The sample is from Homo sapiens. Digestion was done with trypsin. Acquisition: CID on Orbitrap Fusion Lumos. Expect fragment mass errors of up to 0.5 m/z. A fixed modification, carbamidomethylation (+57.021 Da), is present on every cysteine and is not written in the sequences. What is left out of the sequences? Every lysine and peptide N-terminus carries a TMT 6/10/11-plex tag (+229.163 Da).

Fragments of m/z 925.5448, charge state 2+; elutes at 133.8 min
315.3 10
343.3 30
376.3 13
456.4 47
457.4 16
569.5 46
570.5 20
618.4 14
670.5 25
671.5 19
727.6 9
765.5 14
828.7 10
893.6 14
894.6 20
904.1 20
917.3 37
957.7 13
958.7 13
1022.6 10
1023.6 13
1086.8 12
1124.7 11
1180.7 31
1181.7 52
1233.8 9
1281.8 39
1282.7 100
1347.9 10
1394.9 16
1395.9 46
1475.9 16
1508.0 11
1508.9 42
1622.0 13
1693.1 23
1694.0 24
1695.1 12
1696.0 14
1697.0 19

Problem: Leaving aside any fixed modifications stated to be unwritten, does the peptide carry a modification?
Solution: The answer is no.

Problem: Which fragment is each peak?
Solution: 376.3 is y1 | 618.4 is y3 | 765.5 is y4 | 893.6 is y5 | 1022.6 is y6 | 1180.7 is y8 | 1281.8 is y9 | 1394.9 is y10 | 1508.0 is y11 | 343.3 is b1 | 456.4 is b2 | 569.5 is b3 | 670.5 is b4 | 727.6 is b5 | 828.7 is b6 | 957.7 is b7 | 315.3 is a1 | 457.4 is b2 13C | 570.5 is b3 13C

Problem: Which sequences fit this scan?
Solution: LLITGTEQFNQK
Est. probability: 99%

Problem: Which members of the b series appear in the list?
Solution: b1, b2, b3, b4, b5, b6 and b7.

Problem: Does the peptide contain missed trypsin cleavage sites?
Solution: Missed sites: 0.

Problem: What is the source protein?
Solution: Golgi-specific brefeldin A-resistance guanine nucleotide exchange factor 1 (GBF1, Q92538), residues 703 to 714.

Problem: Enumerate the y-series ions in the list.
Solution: y1, y3, y4, y5, y6, y8, y9, y10 and y11.